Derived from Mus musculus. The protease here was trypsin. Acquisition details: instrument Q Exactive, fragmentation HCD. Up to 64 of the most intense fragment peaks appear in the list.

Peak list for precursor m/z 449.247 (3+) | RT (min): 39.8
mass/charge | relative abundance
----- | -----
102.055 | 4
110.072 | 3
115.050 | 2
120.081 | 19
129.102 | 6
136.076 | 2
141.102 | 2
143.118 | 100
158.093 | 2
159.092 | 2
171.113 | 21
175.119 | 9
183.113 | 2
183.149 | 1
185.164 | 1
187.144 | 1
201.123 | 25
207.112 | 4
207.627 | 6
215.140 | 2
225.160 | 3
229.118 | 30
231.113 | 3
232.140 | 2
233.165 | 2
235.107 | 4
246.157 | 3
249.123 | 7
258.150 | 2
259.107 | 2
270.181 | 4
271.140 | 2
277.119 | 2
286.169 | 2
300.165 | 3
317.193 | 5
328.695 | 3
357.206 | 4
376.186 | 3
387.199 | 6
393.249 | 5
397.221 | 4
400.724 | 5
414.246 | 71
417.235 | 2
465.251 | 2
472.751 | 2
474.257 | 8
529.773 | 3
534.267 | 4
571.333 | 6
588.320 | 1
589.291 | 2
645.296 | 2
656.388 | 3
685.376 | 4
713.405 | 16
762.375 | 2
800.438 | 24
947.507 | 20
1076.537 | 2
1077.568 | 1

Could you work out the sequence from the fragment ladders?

Since the precursor at m/z 449.247 has charge 3+, its neutral mass is 1344.719 Da.

For the y series, read from the C-terminus and start from water plus a proton (19.018):
y1 175.119: +156.101 = R
y2 246.157: +71.038 = A
y3 317.193: +71.036 = A
y4 414.246: +97.053 = P
y(n) 656.388: +242.142 = a gap that fits E + L/I, or K + N (order open)
y(n) 713.405: +57.017 = G
y(n) 800.438: +87.033 = S
y(n) 947.507: +147.069 = F
y(n) 1076.537: +129.030 = E
Gap from the last y ion to MH+: 269.19 = a gap that fits L/I + R (order open)

The b ladder begins at 1.007 (a proton) and is read from the N-terminus:
b2 171.113: +170.106 = a gap that fits A + V, or G + L/I (order open)
b3 270.181: +99.068 = V

Result: <gap 170.106>VEFSG<gap 242.142>PAAR, incomplete where a mass is shown.

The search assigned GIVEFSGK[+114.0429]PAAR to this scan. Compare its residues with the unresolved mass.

Gap 170.106 -> GI (170.106)
Gap 242.142 -> K[+114.0429] (242.138)
Peptide mass: 1344.715 Da (calculated).

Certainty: secure, 99%
Peak assignments:
imm E: 102.055
imm F: 120.081
a2: 143.118
y1-NH3: 158.093
b2: 171.113
y1: 175.119
int(VE-CO): 201.123
int(FS-CO): 207.112
y4++: 207.627
int(VE): 229.118
int(FS): 235.107
y2: 246.157
int(EF-CO): 249.123
int(EF-H2O): 259.107
b3: 270.181
int(EF): 277.119
y3-NH3: 300.165
y3: 317.193
y5++: 328.695
y6++: 357.206
int(VEF): 376.186
int(SGK[+114.0429]): 387.199
y4-NH3: 397.221
y7++: 400.724
y4: 414.246
y8-H2O++: 465.251
y8++: 474.257
y9-H2O++: 529.773
int(FSGK[+114.0429]): 534.267
y10++: 588.320
y5: 656.388
y6: 713.405
y7: 800.438
y8: 947.507
y9: 1076.537